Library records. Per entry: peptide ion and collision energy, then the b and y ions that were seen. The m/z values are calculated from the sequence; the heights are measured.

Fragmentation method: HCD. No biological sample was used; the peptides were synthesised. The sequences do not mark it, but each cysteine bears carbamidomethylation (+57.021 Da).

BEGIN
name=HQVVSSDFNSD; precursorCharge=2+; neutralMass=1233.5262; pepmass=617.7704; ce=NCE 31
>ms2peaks
134.045,100 "y1"
221.077,669 "y2"
266.125,420 "b2"
276.150,30 "b5(2+)"
335.120,100 "y3"
365.193,300 "b3"
377.180,20 "b7(2+)"
464.262,539 "b4"
482.188,20 "y4"
507.736,20 "b9(2+)"
551.252,150 "b10(2+)"
638.326,70 "b6"
753.353,999 "b7"
900.421,539 "b8"
1014.464,350 "b9"
END

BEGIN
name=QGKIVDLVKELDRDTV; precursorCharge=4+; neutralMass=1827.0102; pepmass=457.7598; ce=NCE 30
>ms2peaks
118.086,259 "y1"
219.134,74 "y2"
263.671,25 "b5(2+)"
314.182,86 "b3"
321.184,25 "b6(2+)"
359.690,25 "y6(2+)"
377.727,25 "b7(2+)"
396.559,25 "y10(3+)"
427.266,99 "b4"
488.259,752 "y8(2+)"
490.262,247 "y4"
537.302,25 "b14(3+)"
537.793,518 "y9(2+)"
548.317,37 "y14(3+)"
567.324,123 "y15(3+)"
570.984,37 "b15(3+)"
594.335,469 "y10(2+)"
605.289,382 "y5"
641.362,37 "b6"
651.849,999 "y11(2+)"
701.383,271 "y12(2+)"
718.373,481 "y6"
754.446,37 "b7"
757.925,197 "y13(2+)"
847.416,814 "y7"
853.514,25 "b8"
975.511,395 "y8"
1074.579,49 "y9"
END

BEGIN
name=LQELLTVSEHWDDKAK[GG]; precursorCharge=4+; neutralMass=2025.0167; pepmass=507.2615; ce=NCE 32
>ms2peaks
242.150,709 "b2"
261.156,390 "y1"
288.161,50 "y4(2+)"
332.193,220 "y2"
371.193,889 "b3"
460.288,150 "y3"
484.277,500 "b4"
507.244,679 "y7(2+)"
571.765,110 "y8(2+)"
575.315,200 "y4"
597.361,110 "b5"
615.281,999 "y9(2+)"
664.815,739 "y10(2+)"
690.342,320 "y5"
698.408,50 "b6"
715.339,799 "y11(2+)"
771.881,210 "y12(2+)"
828.423,70 "y13(2+)"
876.421,450 "y6"
1013.480,110 "y7"
1229.555,80 "y9"
END

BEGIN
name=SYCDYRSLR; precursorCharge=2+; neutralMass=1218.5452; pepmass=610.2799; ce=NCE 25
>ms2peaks
175.119,240 "y1"
251.103,90 "b2"
288.203,10 "y2"
347.703,999 "y5(2+)"
375.235,60 "y3"
405.217,30 "y6(2+)"
411.133,30 "b3"
485.232,80 "y7(2+)"
523.224,10 "b8(2+)"
526.160,70 "b4"
566.764,20 "y8(2+)"
694.399,80 "y5"
809.426,10 "y6"
845.325,40 "b6"
932.357,20 "b7"
969.457,20 "y7"
1045.441,160 "b8"
END

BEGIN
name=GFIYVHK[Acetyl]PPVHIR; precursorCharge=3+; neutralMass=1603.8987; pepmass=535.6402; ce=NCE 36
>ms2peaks
175.119,40 "y1"
205.097,110 "b2"
288.203,20 "y2"
311.195,20 "y5(2+)"
318.181,60 "b3"
359.722,60 "y6(2+)"
425.262,80 "y3"
444.774,40 "y7(2+)"
513.304,150 "y8(2+)"
524.330,30 "y4"
562.838,30 "y9(2+)"
621.383,120 "y5"
644.370,50 "y10(2+)"
700.912,20 "y11(2+)"
718.436,999 "y6"
887.477,20 "b7"
888.541,200 "y7"
1025.600,80 "y8"
1124.669,20 "y9"
END

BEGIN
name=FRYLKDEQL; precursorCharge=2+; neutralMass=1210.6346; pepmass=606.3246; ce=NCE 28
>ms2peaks
132.102,60 "y1"
260.160,250 "y2"
304.177,250 "b2"
354.713,20 "b5(2+)"
389.203,60 "y3"
412.227,200 "b6(2+)"
467.240,150 "b3"
476.748,280 "b7(2+)"
504.230,40 "y4"
540.777,909 "b8(2+)"
580.324,999 "b4"
632.325,180 "y5"
708.419,659 "b5"
745.409,40 "y6"
823.446,689 "b6"
908.472,160 "y7"
952.489,839 "b7"
1080.547,60 "b8"
END

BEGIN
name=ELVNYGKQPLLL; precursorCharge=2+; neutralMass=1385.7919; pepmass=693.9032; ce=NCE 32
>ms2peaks
132.102,80 "y1"
243.134,999 "b2"
245.186,490 "y2"
342.202,150 "b3"
455.323,410 "y4"
456.245,100 "b4"
466.745,70 "b8(2+)"
515.272,80 "b9(2+)"
571.814,20 "b10(2+)"
583.381,90 "y5"
619.309,100 "b5"
676.330,30 "b6"
711.476,50 "y6"
768.498,370 "y7"
804.425,110 "b7"
931.561,200 "y8"
932.484,420 "b8"
1029.536,30 "b9"
1045.604,310 "y9"
1142.620,190 "b10"
1144.672,100 "y10"
1255.704,20 "b11"
END

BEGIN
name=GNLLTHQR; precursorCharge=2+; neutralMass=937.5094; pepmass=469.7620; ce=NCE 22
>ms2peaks
172.072,390 "b2"
175.119,80 "y1"
271.146,30 "y4(2+)"
285.156,669 "b3"
303.178,190 "y2"
327.688,140 "y5(2+)"
384.230,420 "y6(2+)"
398.240,120 "b4"
440.236,330 "y3"
441.251,120 "y7(2+)"
499.287,70 "b5"
541.284,999 "y4"
636.346,110 "b6"
654.368,659 "y5"
764.405,60 "b7"
767.452,150 "y6"
END

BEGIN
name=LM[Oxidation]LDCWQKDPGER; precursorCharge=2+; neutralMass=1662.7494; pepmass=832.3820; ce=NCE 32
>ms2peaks
175.119,50 "y1"
261.127,80 "b2"
374.211,10 "b3"
458.236,999 "y4"
489.238,30 "b4"
573.263,60 "y5"
588.267,40 "y9(2+)"
645.780,30 "y10(2+)"
701.358,50 "y6"
702.322,60 "y11(2+)"
775.840,20 "y12(2+)"
829.416,60 "y7"
1015.496,60 "y8"
1175.526,50 "y9"
1206.528,150 "b9"
1290.553,40 "y10"
1403.637,40 "y11"
END

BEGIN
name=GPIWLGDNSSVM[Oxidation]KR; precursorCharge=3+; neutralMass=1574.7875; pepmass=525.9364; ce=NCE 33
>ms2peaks
155.081,999 "b2"
175.119,150 "y1"
268.166,220 "b3"
303.214,50 "y2"
318.679,20 "y5(2+)"
362.195,50 "y6(2+)"
419.216,160 "y7(2+)"
450.249,90 "y3"
454.245,120 "b4"
476.729,90 "y8(2+)"
505.240,679 "y9(2+)"
549.318,90 "y4"
561.782,669 "y10(2+)"
567.329,50 "b5"
636.350,160 "y5"
654.822,519 "y11(2+)"
711.364,100 "y12(2+)"
723.382,120 "y6"
837.425,90 "y7"
952.452,40 "y8"
1009.473,320 "y9"
1122.557,100 "y10"
END